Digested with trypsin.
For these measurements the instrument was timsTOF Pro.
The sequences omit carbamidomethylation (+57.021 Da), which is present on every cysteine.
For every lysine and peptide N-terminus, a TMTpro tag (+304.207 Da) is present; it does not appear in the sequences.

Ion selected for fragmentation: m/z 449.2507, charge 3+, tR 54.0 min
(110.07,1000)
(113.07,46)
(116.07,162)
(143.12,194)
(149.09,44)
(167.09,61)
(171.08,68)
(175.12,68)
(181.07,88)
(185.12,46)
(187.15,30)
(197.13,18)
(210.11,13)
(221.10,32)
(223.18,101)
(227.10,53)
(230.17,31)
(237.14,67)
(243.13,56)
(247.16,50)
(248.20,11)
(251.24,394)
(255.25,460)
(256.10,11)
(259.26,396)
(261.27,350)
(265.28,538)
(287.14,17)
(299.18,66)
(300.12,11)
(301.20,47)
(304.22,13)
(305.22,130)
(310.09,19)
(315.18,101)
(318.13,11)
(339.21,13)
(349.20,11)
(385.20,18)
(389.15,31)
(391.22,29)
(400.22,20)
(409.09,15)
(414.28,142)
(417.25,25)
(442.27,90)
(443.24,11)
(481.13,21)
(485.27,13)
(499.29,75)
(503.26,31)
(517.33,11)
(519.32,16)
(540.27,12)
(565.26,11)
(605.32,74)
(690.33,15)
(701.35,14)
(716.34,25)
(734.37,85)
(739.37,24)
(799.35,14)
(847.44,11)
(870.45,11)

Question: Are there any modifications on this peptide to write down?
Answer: No reportable modification.

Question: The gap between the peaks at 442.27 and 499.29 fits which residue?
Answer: Spacing 57.02 -> glycine (G), residue mass 57.02.

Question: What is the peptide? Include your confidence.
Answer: HGIESTLER (confidence 0.99)

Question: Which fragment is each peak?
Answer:
- Imm-H, 110.07
- y1+, 175.12
- y2-NH3+, 287.14
- tag ion, 305.22
- int(EST), 318.13
- y3-NH3+, 400.22
- a1+, 414.28
- y3+, 417.25
- b1+, 442.27
- precursor-H2O+++, 443.24
- b2+, 499.29
- y5+, 605.32
- y6+, 734.37
- y7+, 847.44

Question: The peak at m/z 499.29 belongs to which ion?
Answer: That peak, m/z 499.29, is b2+: the first 2 residues (HG), charge 1+.

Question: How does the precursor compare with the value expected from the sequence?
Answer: Against the calculated m/z of 449.2513, the error is -1.4 ppm.

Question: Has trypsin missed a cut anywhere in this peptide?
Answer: There are none.

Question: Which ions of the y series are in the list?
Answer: y1, y3, y5, y6 and y7.